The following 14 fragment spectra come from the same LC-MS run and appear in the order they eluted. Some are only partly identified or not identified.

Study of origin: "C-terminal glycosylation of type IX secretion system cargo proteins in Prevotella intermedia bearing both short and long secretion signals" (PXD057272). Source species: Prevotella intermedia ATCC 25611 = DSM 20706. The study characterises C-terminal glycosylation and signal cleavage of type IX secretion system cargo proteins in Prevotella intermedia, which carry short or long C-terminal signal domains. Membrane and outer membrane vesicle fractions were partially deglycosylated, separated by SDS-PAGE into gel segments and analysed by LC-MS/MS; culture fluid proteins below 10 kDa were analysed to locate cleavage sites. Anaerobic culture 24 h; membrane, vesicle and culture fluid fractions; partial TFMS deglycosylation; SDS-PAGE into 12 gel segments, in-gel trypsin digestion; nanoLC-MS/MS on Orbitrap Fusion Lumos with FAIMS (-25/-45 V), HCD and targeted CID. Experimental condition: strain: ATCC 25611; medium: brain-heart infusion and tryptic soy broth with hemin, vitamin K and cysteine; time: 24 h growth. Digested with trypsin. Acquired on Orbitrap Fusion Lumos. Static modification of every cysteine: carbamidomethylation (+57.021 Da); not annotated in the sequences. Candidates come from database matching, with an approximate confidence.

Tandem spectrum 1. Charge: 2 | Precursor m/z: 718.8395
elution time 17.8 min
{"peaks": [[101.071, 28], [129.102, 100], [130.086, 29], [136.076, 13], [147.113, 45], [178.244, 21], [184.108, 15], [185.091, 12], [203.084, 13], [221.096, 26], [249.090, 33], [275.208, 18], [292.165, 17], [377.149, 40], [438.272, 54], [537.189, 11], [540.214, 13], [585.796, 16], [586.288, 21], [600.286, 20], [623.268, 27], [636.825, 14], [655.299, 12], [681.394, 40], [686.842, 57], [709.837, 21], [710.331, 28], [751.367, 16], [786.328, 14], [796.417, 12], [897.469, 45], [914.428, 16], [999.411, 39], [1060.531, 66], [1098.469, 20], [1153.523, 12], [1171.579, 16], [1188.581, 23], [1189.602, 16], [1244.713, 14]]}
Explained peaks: 101.071 imm(Q), 129.102 y1-H2O, 130.086 y1-NH3, 136.076 imm(Y), 147.113 y1, 185.091 b2-CH4SO, 221.096 a2, 249.090 b2, 275.208 y2, 292.165 int. YK, 377.149 b3, 438.272 y3, 540.214 b4, 585.796 y9-H2O^2, 586.288 y9-NH3^2, 681.394 y5, 686.842 precursor-CH4SO^2, 709.837 precursor-H2O^2, 710.331 precursor-NH3^2, 796.417 y6, 897.469 y7, 999.411 b8, 1060.531 y8, 1098.469 b9-CH4SO, 1188.581 y9
Best candidate: M(+15.99)TQYTDKDYKK
ID confidence: very strong
Competing matches: n/a

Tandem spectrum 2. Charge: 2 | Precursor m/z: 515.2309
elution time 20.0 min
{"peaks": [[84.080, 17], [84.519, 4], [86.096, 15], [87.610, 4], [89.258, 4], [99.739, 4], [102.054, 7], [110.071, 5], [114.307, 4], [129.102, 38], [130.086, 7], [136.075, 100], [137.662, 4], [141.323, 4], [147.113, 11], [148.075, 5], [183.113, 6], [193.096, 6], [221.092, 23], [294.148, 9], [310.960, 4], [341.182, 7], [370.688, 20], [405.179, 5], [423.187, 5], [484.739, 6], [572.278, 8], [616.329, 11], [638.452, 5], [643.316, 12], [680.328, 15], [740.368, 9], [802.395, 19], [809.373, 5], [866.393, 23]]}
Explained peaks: 84.080 imm(K-NH3), 102.054 imm(E), 129.102 y1-H2O, 130.086 y1-NH3, 136.075 imm(Y), 147.113 y1, 193.096 a2, 221.092 b2, 294.148 y2, 405.179 y3-H2O, 423.187 y3, 616.329 y6-CH4SO, 680.328 y6, 802.395 y8-CH4SO, 809.373 y7, 866.393 y8
Best candidate: YGEGTVEM(+15.99)K
ID confidence: very strong
Competing matches: n/a

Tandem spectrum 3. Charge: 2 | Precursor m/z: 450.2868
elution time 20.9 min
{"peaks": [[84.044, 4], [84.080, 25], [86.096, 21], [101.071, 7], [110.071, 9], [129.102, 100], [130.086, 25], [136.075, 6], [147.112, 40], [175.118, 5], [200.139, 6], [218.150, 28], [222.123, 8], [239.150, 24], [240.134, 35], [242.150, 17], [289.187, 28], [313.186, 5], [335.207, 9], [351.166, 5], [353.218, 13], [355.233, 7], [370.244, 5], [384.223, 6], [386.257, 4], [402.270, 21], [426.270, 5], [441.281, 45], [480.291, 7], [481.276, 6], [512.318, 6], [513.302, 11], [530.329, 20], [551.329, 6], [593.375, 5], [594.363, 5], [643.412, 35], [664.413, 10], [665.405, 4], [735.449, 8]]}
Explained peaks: 84.044 imm(Q-NH3), 84.080 imm(K-NH3), 86.096 imm(L/I), 101.071 a1, 129.102 y1-H2O, 130.086 y1-NH3, 147.112 y1, 200.139 y2-H2O, 218.150 y2, 239.150 b2-H2O, 240.134 b2-NH3, 242.150 int. IQ, 289.187 y3, 313.186 int. QIA, 353.218 b3-NH3, 355.233 int. IQI, 370.244 b3, 384.223 int. QIAA, 386.257 y7^2, 402.270 y4, 426.270 int. IQIA, 441.281 precursor-H2O^2, 480.291 b4-H2O, 481.276 b4-NH3, 513.302 y5-NH3, 530.329 y5, 593.375 b5-H2O, 594.363 b5-NH3, 643.412 y6, 664.413 b6-H2O, 735.449 b7-H2O
Best candidate: QKIQIAAK
ID confidence: very strong
Competing matches: n/a

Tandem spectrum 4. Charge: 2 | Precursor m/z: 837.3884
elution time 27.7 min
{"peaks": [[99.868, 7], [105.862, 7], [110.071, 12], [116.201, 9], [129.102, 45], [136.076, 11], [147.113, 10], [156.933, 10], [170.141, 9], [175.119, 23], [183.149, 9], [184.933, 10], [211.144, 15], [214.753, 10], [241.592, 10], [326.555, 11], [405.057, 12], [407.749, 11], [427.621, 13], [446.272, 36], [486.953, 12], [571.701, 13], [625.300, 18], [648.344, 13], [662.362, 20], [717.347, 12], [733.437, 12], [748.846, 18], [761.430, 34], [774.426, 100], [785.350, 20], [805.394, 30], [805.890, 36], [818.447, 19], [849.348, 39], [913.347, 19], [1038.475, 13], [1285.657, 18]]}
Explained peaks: 110.071 imm(H), 129.102 y1-H2O, 147.113 y1, 183.149 a2, 211.144 b2, 625.300 b11^2, 662.362 b6, 733.437 a7, 761.430 b7, 805.394 precursor-CH4SO^2, 805.890 precursor-CH4SO^2 iso1, 849.348 y7-CH4SO, 913.347 y7
Best candidate: LPLSHNVPM(+15.99)DEMM(+15.99)K
ID confidence: weak
Competing matches: LPLSHNVPM(+15.99)DEM(+15.99)MK [very weak]; LPLSHNVPMDEM(+15.99)M(+15.99)K [very weak]
These differ only in where the modification sits.

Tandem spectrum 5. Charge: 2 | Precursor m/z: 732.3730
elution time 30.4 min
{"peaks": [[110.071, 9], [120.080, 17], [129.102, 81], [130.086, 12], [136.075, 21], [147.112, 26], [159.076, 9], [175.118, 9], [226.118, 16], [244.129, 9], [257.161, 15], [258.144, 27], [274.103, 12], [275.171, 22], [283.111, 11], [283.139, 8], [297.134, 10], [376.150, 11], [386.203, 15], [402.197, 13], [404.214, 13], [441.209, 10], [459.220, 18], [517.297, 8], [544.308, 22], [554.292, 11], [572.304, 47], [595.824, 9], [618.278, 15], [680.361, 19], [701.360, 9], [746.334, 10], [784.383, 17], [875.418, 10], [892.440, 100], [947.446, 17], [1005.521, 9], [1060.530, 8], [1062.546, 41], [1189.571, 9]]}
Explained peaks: 129.102 y1-H2O, 130.086 y1-NH3, 136.075 imm(Y), 147.112 y1, 159.076 b2, 244.129 int. DK, 257.161 y2-H2O, 258.144 y2-NH3, 274.103 b3, 275.171 y2, 376.150 int. PDY, 386.203 y3-H2O, 402.197 b4, 404.214 y3, 441.209 b5-H2O, 459.220 b5, 517.297 y4, 544.308 a6, 554.292 b6-H2O, 572.304 b6, 595.824 y10^2, 618.278 int. PDYLE, 680.361 y5, 746.334 int. PDYLEQ, 784.383 b8, 875.418 y7-NH3, 892.440 y7, 947.446 b9, 1005.521 y8, 1060.530 b10, 1062.546 y9, 1189.571 b11
Best candidate: TGDKGLPDYLEQK
ID confidence: very strong
Competing matches: n/a

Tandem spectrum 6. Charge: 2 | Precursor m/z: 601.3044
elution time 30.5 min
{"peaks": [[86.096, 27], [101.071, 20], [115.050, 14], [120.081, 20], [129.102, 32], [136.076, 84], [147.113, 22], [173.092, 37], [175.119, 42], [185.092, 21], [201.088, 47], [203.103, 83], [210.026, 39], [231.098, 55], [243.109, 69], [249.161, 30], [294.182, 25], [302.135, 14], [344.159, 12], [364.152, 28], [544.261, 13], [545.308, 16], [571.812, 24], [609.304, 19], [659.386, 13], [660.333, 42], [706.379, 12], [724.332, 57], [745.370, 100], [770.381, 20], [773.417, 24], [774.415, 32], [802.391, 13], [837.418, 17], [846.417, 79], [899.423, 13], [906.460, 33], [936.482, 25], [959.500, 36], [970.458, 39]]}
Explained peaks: 86.096 imm(L/I), 101.071 imm(Q), 115.050 b2, 175.119 y1, 243.109 b3, 745.370 y6, 846.417 y7, 959.500 y8
Best candidate: GGQITPNMIDR
ID confidence: very strong
Competing matches: n/a
Apparently also in the isolation window: TEAETM(+15.99)LDFK/2 at m/z 600.78, with 147.113 y1, 231.098 b2, 294.182 y2, 302.135 b3, 770.381 y6, 899.423 y7, 970.458 y8

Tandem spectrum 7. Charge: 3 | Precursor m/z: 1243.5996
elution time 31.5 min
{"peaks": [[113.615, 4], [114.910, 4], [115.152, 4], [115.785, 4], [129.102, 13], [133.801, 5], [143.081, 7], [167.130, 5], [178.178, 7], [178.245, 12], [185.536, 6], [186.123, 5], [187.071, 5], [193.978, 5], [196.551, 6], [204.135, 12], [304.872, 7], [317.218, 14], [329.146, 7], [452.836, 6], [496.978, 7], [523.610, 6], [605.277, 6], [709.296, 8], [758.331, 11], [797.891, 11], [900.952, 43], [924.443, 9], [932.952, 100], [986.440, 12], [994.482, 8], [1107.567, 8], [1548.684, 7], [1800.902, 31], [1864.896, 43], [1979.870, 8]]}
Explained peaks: 924.443 y15-NH3^2, 932.952 y15^2, 1864.896 b17
Best candidate: ETLDVLNGGEMTTYVQISPM(+15.99)EM(+15.99)TINKRLDIER
ID confidence: very weak
Competing matches: ETLDVLNGGEM(+15.99)TTYVQISPMEM(+15.99)TINKRLDIER [very weak]; ETLDVLNGGEM(+15.99)TTYVQISPM(+15.99)EMTINKRLDIER [very weak]
These differ only in where the modification sits.

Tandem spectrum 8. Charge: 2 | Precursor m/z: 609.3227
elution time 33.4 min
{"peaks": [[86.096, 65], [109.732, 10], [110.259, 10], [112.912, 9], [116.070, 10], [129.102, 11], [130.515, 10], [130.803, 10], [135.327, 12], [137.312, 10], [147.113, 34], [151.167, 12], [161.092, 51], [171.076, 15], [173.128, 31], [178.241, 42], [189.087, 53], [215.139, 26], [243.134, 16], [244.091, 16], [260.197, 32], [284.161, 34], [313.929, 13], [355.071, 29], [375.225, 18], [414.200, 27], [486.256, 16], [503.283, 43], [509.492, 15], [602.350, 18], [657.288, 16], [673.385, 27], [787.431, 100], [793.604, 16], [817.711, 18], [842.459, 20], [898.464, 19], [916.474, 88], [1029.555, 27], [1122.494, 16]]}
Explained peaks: 86.096 imm(L/I), 129.102 y1-H2O, 147.113 y1, 161.092 a2, 171.076 b2-H2O, 189.087 b2, 215.139 int. IE-CO, 243.134 int. IE, 244.091 int. EN, 260.197 y2, 284.161 b3-H2O, 375.225 y3, 414.200 int. ENAV, 486.256 y4-NH3, 503.283 y4, 602.350 y5, 673.385 y6, 787.431 y7, 898.464 y8-H2O, 916.474 y8, 1029.555 y9
Best candidate: TSIENAVQDIK
ID confidence: very strong
Competing matches: n/a

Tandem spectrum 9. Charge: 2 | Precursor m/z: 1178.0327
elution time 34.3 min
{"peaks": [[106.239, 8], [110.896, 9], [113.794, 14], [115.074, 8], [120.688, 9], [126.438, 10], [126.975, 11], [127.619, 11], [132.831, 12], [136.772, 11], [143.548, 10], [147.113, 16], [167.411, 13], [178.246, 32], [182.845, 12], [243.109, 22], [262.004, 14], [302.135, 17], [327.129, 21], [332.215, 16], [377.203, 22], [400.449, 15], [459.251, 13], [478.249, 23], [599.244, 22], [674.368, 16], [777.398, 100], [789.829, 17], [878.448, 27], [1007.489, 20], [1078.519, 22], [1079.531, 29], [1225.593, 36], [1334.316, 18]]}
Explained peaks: 147.113 y1, 243.109 b2, 302.135 int. AET, 327.129 b3-NH3, 377.203 y3, 478.249 y4, 599.244 b6-NH3, 777.398 y7, 878.448 y8, 1007.489 y9, 1078.519 y10, 1079.531 y10 iso1, 1225.593 y11
Best candidate: QNTANSSTYYFAETPTTTTEK
ID confidence: strong
Competing matches: n/a

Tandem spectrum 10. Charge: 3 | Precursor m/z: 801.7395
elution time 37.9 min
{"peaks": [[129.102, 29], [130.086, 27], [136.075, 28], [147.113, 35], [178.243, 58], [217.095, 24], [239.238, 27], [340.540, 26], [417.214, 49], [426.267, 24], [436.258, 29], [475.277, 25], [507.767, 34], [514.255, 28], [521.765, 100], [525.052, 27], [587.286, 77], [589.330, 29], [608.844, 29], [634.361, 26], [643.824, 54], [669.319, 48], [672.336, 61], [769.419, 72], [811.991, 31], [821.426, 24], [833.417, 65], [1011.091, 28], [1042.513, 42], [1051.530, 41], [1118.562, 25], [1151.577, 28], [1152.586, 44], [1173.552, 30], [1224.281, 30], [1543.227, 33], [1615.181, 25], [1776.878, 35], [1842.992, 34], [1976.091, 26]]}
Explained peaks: 129.102 y1-H2O, 130.086 y1-NH3, 136.075 imm(Y), 147.113 y1, 417.214 y8^2, 521.765 b8^2, 587.286 b9^2, 589.330 y6, 643.824 b10^2, 669.319 b5, 672.336 b11^2, 769.419 y8-CH4SO, 833.417 y8, 1042.513 b8, 1173.552 b9
Best candidate: FNNHRPYLMLGINPM(+15.99)ANLSGK
ID confidence: strong
Competing matches: n/a

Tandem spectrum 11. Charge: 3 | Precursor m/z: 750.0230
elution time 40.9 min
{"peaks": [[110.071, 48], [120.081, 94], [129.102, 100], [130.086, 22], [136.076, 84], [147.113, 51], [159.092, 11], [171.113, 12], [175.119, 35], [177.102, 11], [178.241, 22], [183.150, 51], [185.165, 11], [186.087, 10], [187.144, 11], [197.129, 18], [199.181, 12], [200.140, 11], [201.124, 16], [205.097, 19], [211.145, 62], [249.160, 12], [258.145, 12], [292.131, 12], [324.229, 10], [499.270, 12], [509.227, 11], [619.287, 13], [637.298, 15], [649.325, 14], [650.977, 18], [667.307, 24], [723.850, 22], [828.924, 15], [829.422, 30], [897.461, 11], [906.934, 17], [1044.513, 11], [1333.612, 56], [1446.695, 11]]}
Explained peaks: 110.071 imm(H), 120.081 imm(F), 129.102 y1-H2O, 130.086 y1-NH3, 147.113 y1, 177.102 a2, 205.097 b2, 292.131 b3, 324.229 int. PIL, 667.307 y11^2, 723.850 y12^2, 828.924 y14^2, 897.461 b9-H2O, 1333.612 y11, 1446.695 y12
Best candidate: FGSDGQPILPTSHMFHFSDK
ID confidence: strong
Competing matches: n/a

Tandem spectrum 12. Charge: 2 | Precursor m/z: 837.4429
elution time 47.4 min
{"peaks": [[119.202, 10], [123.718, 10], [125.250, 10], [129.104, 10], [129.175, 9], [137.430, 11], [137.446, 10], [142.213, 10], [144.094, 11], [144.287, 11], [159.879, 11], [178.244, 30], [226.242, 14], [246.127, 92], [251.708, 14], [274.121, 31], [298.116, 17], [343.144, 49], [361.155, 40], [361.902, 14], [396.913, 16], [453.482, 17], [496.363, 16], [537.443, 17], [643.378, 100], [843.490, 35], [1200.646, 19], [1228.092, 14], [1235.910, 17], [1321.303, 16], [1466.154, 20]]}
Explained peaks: 129.104 y1-H2O, 246.127 a2, 274.121 b2, 343.144 b3-H2O, 361.155 b3, 643.378 y6, 843.490 y8, 1200.646 y11
Best candidate: CLSLDEISLPASIQK
ID confidence: strong
Competing matches: n/a

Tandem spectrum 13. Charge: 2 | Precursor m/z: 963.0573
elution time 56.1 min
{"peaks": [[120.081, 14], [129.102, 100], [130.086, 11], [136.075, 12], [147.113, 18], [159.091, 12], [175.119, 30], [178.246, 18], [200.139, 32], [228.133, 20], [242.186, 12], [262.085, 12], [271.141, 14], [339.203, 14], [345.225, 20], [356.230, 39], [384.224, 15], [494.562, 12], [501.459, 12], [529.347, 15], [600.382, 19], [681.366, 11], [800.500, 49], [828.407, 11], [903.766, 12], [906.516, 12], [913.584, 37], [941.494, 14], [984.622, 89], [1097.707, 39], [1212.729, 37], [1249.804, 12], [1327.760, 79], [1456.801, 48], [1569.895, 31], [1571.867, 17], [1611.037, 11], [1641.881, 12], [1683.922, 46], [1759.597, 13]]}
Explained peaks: 175.119 y1, 200.139 int. NL-CO, 228.133 int. NL, 242.186 b2, 339.203 b3-NH3, 345.225 y3, 356.230 b3, 529.347 y5, 600.382 y6, 800.500 y8, 828.407 b7, 906.516 y17^2, 913.584 y9, 941.494 b8, 984.622 y10, 1097.707 y11, 1212.729 y12, 1327.760 y13, 1456.801 y14, 1569.895 y15, 1683.922 y16
Best candidate: IKNLEDDIALSLAAIGIR
ID confidence: very strong
Competing matches: n/a

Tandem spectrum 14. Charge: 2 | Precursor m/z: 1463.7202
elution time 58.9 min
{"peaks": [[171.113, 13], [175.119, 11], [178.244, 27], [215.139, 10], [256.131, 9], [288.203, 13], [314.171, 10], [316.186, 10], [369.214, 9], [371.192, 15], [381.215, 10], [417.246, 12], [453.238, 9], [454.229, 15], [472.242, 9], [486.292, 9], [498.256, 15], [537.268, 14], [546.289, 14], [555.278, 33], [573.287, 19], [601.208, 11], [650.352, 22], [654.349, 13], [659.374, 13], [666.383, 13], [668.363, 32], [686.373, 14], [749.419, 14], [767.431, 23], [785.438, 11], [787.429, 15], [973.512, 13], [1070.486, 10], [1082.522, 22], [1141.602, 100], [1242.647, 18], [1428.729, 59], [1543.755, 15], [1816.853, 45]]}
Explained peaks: 171.113 b2, 175.119 y1, 215.139 int. TL, 288.203 y2, 314.171 int. IEA, 316.186 int. TTL, 371.192 b4, 417.246 y3, 454.229 b5-H2O, 472.242 b5, 546.289 y4, 555.278 b6-H2O, 573.287 b6, 601.208 int. PDGSED, 659.374 y5, 668.363 b7-H2O, 686.373 b7, 767.431 b8-H2O, 785.438 b8, 787.429 y6, 973.512 y7, 1141.602 y9, 1242.647 y10, 1428.729 y11, 1543.755 y12, 1816.853 y15
Best candidate: GIEATTLVLPDGSEDWTPAWQIEELR
ID confidence: very strong
Competing matches: n/a